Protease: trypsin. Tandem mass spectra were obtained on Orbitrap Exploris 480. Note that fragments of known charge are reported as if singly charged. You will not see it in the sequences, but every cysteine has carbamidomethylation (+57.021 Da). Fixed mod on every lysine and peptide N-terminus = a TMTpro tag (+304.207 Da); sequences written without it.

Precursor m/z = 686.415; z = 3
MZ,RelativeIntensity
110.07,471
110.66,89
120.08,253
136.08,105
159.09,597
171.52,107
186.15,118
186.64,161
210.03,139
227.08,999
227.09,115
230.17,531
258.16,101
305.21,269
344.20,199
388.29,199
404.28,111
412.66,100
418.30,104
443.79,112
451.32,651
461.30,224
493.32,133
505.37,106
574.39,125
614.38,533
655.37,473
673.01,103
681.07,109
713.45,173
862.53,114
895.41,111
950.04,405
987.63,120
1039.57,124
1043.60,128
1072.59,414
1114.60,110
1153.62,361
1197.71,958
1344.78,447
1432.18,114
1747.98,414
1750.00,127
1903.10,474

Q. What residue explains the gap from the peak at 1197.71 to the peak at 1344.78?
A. The step is 147.07; phenylalanine (F) has residue mass 147.07 and matches it.

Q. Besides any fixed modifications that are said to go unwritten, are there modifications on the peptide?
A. The answer is no.

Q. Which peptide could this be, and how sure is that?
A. KTFPDFVYK
Estimated probability: 99%

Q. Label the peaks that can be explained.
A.
mz,ion
451.32,y1
614.38,y2
713.45,y3
1072.59,y6
493.32,b3^2
1197.71,b5
1344.78,b6
120.08,immonium F
136.08,immonium Y
305.21,cleaved tag

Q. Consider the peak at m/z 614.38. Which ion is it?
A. Identity of m/z 614.38: y2 - the last 2 residues (YK), charge 1+.